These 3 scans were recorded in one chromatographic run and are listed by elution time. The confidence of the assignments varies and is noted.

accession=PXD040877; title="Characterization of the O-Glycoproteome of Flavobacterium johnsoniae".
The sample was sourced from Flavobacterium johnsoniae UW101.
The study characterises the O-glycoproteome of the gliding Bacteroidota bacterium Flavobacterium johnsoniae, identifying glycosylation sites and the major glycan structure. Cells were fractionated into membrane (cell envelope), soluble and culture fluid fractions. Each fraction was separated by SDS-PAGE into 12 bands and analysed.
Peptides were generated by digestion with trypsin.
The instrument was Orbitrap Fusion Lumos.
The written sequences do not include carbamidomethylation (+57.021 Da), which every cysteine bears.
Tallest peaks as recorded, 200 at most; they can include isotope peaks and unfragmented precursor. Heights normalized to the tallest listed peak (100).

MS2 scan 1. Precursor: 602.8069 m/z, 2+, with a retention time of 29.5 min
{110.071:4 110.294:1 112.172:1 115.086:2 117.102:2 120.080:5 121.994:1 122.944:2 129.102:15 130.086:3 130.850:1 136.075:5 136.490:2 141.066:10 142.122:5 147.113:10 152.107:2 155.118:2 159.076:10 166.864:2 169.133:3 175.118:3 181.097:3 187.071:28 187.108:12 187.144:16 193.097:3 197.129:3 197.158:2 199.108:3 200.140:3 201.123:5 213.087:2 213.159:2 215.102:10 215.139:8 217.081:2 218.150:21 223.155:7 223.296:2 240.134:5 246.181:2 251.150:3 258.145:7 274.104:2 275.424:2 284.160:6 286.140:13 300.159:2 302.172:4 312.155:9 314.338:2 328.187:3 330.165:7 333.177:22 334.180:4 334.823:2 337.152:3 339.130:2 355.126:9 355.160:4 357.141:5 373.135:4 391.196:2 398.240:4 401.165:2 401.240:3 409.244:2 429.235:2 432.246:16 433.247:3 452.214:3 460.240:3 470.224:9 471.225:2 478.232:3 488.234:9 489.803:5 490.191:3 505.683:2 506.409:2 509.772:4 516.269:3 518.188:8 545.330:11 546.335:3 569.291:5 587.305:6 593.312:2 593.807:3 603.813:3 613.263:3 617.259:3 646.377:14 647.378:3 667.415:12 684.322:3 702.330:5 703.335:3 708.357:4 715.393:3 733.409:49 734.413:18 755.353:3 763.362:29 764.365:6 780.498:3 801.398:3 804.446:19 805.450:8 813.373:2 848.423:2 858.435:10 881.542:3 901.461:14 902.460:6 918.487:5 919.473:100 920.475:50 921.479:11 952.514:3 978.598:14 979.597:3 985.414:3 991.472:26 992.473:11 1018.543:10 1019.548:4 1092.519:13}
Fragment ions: none
Candidate: no reliable match

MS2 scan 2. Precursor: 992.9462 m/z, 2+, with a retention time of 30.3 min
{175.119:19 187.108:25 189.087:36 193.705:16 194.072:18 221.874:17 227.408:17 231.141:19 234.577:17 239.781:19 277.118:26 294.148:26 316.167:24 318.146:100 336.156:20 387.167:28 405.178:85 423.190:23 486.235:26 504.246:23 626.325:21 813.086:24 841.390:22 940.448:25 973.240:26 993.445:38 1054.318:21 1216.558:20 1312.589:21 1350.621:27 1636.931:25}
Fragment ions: none
Candidate: unidentified

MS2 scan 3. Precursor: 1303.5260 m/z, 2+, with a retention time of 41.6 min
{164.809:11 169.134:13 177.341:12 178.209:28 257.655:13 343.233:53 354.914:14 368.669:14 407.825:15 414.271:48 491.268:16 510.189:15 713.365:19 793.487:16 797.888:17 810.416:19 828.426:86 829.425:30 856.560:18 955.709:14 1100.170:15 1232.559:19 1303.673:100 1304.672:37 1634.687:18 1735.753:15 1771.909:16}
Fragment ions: none
Candidate: unassigned